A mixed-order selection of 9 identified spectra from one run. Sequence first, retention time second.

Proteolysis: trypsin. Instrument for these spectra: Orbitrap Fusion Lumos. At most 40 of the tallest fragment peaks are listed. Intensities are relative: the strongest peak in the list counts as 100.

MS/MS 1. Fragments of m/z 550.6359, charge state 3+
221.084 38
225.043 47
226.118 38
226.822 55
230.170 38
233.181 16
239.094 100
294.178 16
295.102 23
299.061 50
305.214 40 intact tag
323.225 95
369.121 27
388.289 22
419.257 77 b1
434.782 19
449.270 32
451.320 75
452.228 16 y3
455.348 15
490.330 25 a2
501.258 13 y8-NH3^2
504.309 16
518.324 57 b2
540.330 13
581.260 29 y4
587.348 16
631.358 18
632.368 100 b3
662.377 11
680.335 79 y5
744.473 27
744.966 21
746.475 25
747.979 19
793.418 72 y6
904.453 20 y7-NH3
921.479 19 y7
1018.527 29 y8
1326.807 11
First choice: [+304.2071]-NVNPQIVENYR
Estimated confidence: almost certain
RT: 55.0 min

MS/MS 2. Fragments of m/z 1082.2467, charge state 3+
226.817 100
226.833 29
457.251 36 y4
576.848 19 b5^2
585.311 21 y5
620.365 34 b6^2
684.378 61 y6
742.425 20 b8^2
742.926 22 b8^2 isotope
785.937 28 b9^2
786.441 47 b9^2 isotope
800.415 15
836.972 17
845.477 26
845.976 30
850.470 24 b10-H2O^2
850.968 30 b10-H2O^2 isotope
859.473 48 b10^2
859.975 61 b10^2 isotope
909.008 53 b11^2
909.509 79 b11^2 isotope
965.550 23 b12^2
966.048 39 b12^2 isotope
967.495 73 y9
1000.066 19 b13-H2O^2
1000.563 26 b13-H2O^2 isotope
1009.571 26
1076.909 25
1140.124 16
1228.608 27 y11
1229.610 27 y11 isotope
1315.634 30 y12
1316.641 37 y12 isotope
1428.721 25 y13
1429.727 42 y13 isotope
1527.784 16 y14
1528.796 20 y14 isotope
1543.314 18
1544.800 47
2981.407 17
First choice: [+304.2071]-TEGK[+304.2071]QSPFSFVLSFNPADVQPNAR
Estimated confidence: almost certain
RT: 88.2 min

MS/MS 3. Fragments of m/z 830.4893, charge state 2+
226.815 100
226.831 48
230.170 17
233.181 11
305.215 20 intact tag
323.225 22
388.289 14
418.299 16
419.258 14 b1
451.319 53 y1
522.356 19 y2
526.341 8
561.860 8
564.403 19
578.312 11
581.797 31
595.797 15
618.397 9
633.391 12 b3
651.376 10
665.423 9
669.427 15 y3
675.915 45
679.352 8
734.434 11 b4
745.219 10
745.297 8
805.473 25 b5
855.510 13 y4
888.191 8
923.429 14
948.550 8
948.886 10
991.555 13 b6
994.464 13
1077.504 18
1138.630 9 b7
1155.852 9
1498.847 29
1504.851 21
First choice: [+304.2071]-NLTTAWFAK[+304.2071]
Estimated confidence: almost certain
RT: 81.2 min

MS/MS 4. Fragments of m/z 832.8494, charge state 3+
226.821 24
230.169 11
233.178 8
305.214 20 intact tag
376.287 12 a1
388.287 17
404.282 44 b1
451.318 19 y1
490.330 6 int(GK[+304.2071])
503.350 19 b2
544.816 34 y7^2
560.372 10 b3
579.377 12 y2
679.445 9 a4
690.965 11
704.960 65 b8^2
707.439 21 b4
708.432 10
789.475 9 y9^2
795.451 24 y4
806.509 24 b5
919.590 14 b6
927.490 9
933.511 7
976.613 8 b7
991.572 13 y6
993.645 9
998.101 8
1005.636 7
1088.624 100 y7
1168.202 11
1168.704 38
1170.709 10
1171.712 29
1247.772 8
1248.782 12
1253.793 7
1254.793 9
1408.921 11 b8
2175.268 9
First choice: [+304.2071]-VVGFVLGK[+304.2071]PPVSEQK[+304.2071]
Estimated confidence: almost certain
RT: 80.3 min

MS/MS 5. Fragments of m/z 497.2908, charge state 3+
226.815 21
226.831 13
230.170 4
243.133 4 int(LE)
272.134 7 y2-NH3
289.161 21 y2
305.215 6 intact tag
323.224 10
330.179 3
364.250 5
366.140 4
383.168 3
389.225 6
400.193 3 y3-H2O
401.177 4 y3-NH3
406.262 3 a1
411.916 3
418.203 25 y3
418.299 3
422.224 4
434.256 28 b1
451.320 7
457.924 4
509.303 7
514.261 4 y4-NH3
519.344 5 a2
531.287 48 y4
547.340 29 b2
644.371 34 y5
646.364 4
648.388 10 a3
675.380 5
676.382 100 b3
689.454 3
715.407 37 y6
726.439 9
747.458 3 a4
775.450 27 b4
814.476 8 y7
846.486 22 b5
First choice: [+304.2071]-ELEVALLENR
Estimated confidence: almost certain
RT: 75.3 min

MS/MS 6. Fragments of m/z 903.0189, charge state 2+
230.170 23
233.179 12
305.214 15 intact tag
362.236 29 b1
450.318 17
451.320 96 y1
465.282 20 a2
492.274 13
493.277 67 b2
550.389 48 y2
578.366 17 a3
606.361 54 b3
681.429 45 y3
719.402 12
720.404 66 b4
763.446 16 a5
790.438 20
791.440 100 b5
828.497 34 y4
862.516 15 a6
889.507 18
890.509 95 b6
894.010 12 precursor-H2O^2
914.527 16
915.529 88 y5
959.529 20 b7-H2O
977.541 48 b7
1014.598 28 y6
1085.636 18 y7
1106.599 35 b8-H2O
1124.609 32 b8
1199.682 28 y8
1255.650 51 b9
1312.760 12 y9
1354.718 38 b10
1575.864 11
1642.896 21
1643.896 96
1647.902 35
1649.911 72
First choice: [+304.2071]-GMINAVSFMVK[+304.2071]
Estimated confidence: almost certain
RT: 86.0 min

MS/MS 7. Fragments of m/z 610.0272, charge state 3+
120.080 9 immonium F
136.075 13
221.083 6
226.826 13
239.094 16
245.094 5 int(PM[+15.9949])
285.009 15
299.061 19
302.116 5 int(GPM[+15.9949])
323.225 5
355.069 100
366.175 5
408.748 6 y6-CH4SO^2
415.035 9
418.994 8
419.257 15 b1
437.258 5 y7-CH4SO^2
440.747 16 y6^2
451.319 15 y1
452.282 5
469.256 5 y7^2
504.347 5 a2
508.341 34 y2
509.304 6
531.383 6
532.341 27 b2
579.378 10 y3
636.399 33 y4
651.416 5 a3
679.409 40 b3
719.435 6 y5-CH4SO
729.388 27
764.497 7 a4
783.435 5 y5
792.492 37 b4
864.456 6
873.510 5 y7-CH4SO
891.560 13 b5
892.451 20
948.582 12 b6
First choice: [+304.2071]-NIFLVGPM[+15.9949]GAGK[+304.2071]
Estimated confidence: almost certain
RT: 76.4 min

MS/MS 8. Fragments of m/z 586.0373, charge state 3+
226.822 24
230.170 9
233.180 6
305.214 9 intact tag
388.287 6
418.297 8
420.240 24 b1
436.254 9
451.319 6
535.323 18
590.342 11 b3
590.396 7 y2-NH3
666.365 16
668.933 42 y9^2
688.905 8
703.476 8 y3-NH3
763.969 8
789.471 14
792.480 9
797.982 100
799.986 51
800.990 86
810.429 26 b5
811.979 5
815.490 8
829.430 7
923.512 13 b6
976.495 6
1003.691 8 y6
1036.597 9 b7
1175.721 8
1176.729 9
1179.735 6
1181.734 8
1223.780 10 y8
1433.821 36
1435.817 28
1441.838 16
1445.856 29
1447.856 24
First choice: [+304.2071]-DLGYGLLLK[+304.2071]R
Estimated confidence: almost certain
RT: 75.3 min

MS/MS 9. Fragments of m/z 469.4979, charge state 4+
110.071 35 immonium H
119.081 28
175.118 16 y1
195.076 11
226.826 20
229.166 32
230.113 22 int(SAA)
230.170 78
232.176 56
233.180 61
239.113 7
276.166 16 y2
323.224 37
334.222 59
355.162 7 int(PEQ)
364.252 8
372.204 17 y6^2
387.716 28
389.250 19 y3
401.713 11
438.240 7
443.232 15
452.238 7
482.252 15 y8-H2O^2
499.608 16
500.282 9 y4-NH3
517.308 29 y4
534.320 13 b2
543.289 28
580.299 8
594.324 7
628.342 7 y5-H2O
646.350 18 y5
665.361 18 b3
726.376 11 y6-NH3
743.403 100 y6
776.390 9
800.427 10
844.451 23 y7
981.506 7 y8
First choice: [+304.2071]-TQMSAAHTPEQITR
Estimated confidence: almost certain
RT: 33.1 min